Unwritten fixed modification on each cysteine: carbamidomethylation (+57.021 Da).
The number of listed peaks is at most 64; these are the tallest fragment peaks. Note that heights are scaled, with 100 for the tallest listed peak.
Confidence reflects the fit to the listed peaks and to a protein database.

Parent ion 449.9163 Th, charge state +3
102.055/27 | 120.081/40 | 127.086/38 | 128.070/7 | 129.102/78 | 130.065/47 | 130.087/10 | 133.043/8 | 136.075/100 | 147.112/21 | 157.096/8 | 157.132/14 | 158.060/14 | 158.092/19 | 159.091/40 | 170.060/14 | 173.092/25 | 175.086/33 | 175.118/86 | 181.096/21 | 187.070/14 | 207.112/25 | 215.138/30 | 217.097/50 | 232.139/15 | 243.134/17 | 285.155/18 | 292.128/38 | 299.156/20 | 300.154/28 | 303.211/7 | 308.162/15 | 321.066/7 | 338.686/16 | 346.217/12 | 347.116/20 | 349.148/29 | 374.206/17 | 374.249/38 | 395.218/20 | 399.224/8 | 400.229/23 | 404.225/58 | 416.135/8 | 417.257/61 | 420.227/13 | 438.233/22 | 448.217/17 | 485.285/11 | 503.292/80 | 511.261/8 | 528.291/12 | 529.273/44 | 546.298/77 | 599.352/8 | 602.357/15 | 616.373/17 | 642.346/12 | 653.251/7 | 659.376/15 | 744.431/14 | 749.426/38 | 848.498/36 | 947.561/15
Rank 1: YQGVIGALEAK[+43.0058]R, probability 0.90
Modifications: carbamylation on K11 | Precursor mass error: -2.7 ppm | Bond coverage: 8 of 11 | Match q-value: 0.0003 | From protein: Large ribosomal subunit protein uL13 (DPMN_051088, A0A9D4CH97) | Position in protein: 150-161 | Precursor neutral mass: 1346.727 Da
Annotated peaks: y1 175.118, y2 346.217, y3 417.257, y4 546.298, y5 659.376, b2 292.128, b3 349.148, b4 448.217, y1-NH3 158.092, y3-NH3 400.229, y4-H2O 528.291, y4-NH3 529.273, y5-NH3 642.346, internal QGV 285.155, imm E 102.055, imm Y 136.075

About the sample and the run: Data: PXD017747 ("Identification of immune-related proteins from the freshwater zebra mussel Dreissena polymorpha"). The specimen is from Dreissena polymorpha. The sample was digested using trypsin. Spectrometer: Q Exactive HF.